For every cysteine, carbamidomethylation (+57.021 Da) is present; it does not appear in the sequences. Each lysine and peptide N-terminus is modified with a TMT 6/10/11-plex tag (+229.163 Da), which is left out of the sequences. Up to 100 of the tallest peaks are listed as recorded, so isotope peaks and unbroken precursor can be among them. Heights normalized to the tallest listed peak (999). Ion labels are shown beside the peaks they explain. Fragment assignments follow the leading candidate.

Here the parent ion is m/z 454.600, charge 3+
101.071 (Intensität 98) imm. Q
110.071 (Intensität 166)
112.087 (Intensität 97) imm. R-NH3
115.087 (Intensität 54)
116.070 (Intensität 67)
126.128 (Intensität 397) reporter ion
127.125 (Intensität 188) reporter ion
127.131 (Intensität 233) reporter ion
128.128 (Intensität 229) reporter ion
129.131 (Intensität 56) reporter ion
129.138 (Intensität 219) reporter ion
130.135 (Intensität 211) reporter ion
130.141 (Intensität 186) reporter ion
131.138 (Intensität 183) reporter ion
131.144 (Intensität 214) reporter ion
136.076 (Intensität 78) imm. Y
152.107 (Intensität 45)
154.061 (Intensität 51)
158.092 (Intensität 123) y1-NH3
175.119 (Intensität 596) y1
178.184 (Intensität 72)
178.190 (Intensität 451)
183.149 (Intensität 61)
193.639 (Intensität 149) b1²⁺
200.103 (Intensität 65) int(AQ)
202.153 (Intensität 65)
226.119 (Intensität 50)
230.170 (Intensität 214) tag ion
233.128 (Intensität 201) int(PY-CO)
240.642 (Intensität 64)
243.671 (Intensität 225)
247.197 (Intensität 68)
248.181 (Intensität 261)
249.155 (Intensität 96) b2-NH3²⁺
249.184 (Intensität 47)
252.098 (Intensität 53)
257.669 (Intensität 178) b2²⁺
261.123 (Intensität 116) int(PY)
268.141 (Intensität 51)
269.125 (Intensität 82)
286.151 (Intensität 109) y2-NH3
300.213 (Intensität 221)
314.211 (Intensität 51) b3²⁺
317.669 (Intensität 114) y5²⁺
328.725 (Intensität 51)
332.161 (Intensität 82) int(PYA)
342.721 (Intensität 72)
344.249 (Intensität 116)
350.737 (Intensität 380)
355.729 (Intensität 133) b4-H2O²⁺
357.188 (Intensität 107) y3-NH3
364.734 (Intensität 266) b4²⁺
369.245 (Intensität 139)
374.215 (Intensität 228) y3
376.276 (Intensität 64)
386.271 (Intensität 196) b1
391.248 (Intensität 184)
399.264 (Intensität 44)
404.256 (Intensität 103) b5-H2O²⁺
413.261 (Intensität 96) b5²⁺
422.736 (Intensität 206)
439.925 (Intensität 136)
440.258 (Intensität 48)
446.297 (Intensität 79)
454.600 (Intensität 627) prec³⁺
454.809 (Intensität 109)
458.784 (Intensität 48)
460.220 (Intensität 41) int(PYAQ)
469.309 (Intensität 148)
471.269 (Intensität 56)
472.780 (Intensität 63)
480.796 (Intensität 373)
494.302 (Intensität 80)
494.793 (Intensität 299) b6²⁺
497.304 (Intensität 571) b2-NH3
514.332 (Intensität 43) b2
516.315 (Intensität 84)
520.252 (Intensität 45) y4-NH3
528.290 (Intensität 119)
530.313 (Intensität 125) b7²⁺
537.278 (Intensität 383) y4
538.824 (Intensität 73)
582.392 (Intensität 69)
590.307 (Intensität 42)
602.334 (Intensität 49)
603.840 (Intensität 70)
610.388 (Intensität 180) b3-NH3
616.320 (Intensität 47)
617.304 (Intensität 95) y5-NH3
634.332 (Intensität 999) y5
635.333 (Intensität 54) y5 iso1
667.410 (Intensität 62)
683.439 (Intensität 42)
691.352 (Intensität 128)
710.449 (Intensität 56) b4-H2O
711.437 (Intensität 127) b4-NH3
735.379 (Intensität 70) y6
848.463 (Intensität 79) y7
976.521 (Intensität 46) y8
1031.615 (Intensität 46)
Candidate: RQLTPYAQR
Confidence in the match: 99%
Modifications: only the fixed ones; Calculated monoisotopic mass: 1360.7778 Da; Backbone bonds with an ion: 8 of 8; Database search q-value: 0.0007; Protein match: Apolipoprotein A-IV (APOA4, P06727); Residues: 155-163; Protein's organism: Homo sapiens

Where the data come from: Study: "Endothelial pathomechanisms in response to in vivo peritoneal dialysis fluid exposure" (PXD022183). Source organism: Homo sapiens. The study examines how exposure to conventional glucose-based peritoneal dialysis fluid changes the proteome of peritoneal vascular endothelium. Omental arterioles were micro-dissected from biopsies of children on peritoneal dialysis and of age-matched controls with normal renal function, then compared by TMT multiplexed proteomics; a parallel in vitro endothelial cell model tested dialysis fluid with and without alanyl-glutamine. Digest: trypsin. Instrument: Q Exactive (fragmentation by HCD).